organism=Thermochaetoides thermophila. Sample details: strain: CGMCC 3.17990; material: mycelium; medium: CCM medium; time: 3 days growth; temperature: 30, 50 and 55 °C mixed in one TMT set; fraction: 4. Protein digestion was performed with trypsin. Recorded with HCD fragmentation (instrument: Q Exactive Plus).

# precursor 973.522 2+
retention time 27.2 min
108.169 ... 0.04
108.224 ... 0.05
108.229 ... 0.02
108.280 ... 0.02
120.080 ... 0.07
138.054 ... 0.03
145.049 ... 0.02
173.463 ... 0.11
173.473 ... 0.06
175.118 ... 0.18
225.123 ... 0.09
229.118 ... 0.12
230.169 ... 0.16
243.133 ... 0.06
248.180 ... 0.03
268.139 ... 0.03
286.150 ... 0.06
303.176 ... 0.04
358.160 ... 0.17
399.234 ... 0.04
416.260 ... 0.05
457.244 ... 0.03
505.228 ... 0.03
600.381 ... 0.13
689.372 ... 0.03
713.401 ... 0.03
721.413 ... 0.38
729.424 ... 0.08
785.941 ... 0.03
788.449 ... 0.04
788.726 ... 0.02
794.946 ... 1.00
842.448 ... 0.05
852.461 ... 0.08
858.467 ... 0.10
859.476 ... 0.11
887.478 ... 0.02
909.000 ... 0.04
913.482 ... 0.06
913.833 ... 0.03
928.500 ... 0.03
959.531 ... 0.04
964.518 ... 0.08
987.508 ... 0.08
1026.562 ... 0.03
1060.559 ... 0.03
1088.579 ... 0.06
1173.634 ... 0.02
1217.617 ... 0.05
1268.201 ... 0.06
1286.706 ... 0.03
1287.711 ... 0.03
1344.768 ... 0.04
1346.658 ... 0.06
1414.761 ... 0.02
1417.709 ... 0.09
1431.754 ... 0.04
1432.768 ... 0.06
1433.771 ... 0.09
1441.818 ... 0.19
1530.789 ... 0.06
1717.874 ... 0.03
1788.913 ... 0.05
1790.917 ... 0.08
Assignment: [+42.0106]-SIDFPK[+229.1629]EEEAIIQR (prob. 0.99)
Theoretical neutral mass: 1945.0359 Da; Backbone bonds with an ion: 13 of 13; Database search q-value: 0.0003; Measured neutral mass: 1945.029 Da; Order not fixed by the main ion series: none
Marked peaks:
108.169 ... 0.04 [unknown]
108.224 ... 0.05 [unknown]
108.229 ... 0.02 [unknown]
108.280 ... 0.02 [unknown]
120.080 ... 0.07 [imm(F)]
138.054 ... 0.03 [unknown]
145.049 ... 0.02 [unknown]
173.463 ... 0.11 [unknown]
173.473 ... 0.06 [unknown]
175.118 ... 0.18 [y1+]
225.123 ... 0.09 [b2-H2O+]
229.118 ... 0.12 [internal ID]
230.169 ... 0.16 [tag ion]
243.133 ... 0.06 [b2+]
248.180 ... 0.03 [unknown]
268.139 ... 0.03 [unknown]
286.150 ... 0.06 [y2-NH3+]
303.176 ... 0.04 [y2+]
358.160 ... 0.17 [b3+]
399.234 ... 0.04 [y3-NH3+]
416.260 ... 0.05 [y3+]
457.244 ... 0.03 [unknown]
505.228 ... 0.03 [b4+]
600.381 ... 0.13 [y5+]
689.372 ... 0.03 [unknown]
713.401 ... 0.03 [internal PK[+229.1629]EE]
721.413 ... 0.38 [y10++]
729.424 ... 0.08 [y6+]
785.941 ... 0.03 [y11-H2O++]
788.449 ... 0.04 [unknown]
788.726 ... 0.02 [unknown]
794.946 ... 1.00 [y11++]
842.448 ... 0.05 [internal PK[+229.1629]EEE]
852.461 ... 0.08 [y12++]
858.467 ... 0.10 [y7+]
859.476 ... 0.11 [y7+ isotope]
887.478 ... 0.02 [unknown]
909.000 ... 0.04 [y13++]
913.482 ... 0.06 [internal PK[+229.1629]EEEA]
913.833 ... 0.03 [unknown]
928.500 ... 0.03 [unknown]
959.531 ... 0.04 [b6+]
964.518 ... 0.08 [p-H2O++]
987.508 ... 0.08 [y8+]
1026.562 ... 0.03 [unknown]
1060.559 ... 0.03 [unknown]
1088.579 ... 0.06 [b7+]
1173.634 ... 0.02 [unknown]
1217.617 ... 0.05 [b8+]
1268.201 ... 0.06 [unknown]
1286.706 ... 0.03 [unknown]
1287.711 ... 0.03 [unknown]
1344.768 ... 0.04 [y9+]
1346.658 ... 0.06 [b9+]
1414.761 ... 0.02 [unknown]
1417.709 ... 0.09 [b10+]
1431.754 ... 0.04 [unknown]
1432.768 ... 0.06 [unknown]
1433.771 ... 0.09 [unknown]
1441.818 ... 0.19 [y10+]
1530.789 ... 0.06 [b11+]
1717.874 ... 0.03 [unknown]
1788.913 ... 0.05 [unknown]
1790.917 ... 0.08 [unknown]